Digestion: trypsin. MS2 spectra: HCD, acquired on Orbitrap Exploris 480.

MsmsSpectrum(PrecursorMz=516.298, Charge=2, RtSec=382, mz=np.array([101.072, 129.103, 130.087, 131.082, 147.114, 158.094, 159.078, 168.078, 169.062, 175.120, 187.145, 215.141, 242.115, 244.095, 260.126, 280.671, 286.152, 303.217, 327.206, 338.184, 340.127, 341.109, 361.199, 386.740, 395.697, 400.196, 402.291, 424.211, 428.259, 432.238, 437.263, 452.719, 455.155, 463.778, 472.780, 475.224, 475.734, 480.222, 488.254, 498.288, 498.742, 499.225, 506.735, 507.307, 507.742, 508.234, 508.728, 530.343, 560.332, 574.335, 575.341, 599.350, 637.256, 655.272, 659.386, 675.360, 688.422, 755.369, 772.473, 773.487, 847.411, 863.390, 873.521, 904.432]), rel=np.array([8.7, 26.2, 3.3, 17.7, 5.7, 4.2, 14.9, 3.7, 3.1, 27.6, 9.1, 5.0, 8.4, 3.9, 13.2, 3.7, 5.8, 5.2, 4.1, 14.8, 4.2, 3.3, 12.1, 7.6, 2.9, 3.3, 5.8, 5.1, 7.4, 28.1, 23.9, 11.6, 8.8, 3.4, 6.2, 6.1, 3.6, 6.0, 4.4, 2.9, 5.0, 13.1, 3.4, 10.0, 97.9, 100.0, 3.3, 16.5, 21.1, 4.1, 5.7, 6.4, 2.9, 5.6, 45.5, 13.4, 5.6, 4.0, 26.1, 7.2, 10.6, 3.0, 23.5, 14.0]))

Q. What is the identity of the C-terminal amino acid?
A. Arginine [R].

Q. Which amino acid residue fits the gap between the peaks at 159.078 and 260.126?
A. The spacing of 101.048 matches threonine (T), whose residue mass is 101.048.

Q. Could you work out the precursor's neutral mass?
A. The neutral mass is 1030.581 Da, from (m/z − 1.00728) × 2.

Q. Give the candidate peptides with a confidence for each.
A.
- SATLEQVKR 99%

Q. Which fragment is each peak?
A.
mz,ion
659.386,y5
175.120,y1
772.473,y6
437.263,y7^2
873.521,y7
131.082,a2
530.343,y4
159.078,b2
260.126,b3
101.072,immonium Q
242.115,b3-18
386.740,y6^2
428.259,y7-18^2
472.780,y8^2
303.217,y2
158.094,y1-17
463.778,y8-18^2

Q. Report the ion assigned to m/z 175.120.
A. For m/z 175.120, the assignment is y1: the last residue (R), charge 1+.